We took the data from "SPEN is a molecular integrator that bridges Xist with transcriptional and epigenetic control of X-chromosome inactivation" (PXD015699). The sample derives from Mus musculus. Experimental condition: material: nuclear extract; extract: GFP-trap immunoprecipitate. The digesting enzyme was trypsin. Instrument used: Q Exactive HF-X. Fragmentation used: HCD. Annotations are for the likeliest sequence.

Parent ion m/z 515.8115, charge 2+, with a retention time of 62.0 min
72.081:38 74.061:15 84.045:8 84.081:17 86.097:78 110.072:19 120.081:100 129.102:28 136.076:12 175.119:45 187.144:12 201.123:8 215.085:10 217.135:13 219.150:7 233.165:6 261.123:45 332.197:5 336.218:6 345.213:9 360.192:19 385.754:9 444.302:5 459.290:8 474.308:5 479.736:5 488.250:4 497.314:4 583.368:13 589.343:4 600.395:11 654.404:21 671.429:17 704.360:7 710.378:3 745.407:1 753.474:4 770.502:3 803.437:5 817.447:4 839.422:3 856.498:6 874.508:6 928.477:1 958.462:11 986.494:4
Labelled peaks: 120.081 = imm(F), 86.097 = imm(L/I), 261.123 = b2, 175.119 = y1, 72.081 = imm(V), 654.404 = y6-NH3, 360.192 = b3, 671.429 = y6, 583.368 = y5-NH3, 600.395 = y5, 385.754 = y7 2+, 459.290 = y8 2+, 856.498 = b8, 336.218 = y6 2+, 444.302 = y3, 332.197 = a3, 488.250 = b5, 753.474 = y7-NH3, 770.502 = y7
Proposed sequence: [Acetyl]-AFVAGVIRR (firm)
Modified residues: acetylation on the N-terminus
Monoisotopic mass: 1029.6083 Da
Mass error: +0.1 ppm
Bond coverage: 7 of 8
Protein match: DNA mismatch repair protein Mlh1 (Mlh1, Q9JK91)
Species: Mus musculus
Observed mass: 1029.608 Da
Looks chimeric with: VPFTIFEEVHPTK [z=3] - 345.213 = y3, 710.378 = y6, 839.422 = y7, 986.494 = y8